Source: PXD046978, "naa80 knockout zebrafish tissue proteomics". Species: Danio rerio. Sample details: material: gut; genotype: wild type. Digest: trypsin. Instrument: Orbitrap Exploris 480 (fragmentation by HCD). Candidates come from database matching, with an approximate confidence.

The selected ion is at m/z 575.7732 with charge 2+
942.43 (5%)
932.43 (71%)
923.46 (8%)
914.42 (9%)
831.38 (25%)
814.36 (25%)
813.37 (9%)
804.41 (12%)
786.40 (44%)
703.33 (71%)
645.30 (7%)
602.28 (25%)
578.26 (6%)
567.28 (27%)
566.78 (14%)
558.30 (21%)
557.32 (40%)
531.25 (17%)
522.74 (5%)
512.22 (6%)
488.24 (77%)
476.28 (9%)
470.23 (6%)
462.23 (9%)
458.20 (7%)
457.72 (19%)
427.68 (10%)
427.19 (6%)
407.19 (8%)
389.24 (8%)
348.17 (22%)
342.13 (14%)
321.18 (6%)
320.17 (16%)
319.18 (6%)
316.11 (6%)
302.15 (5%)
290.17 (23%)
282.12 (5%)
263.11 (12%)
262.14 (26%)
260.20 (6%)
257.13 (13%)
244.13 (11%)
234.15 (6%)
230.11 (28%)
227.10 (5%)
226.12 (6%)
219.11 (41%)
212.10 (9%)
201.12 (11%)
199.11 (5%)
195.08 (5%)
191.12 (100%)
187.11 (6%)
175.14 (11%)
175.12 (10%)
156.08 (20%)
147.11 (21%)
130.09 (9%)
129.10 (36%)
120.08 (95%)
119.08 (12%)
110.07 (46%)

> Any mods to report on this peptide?
The answer is no.

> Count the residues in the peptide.
Residues: 10.

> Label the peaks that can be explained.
[(120.08, "imm(F)"), (129.10, "y1-H2O"), (130.09, "y1-NH3"), (147.11, "y1"), (191.12, "a2"), (199.11, "PE-CO internal"), (212.10, "NP internal"), (219.11, "b2"), (227.10, "PE internal"), (230.11, "TQ internal"), (244.13, "y2-H2O"), (262.14, "y2"), (302.15, "b3-H2O"), (342.13, "PED internal"), (407.19, "y7-H2O++"), (457.72, "y8-H2O++"), (458.20, "y8-NH3++"), (470.23, "y4-H2O"), (488.24, "y4"), (602.28, "y5"), (645.30, "b6-H2O"), (703.33, "y6"), (813.37, "y7-H2O"), (814.36, "y7-NH3"), (831.38, "y7"), (914.42, "y8-H2O"), (932.43, "y8")]

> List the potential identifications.
AFTQTNPEDK
Match confidence: 99%

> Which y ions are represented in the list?
y1, y2, y4, y5, y6, y7 and y8.

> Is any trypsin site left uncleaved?
None.

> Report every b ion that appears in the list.
b2.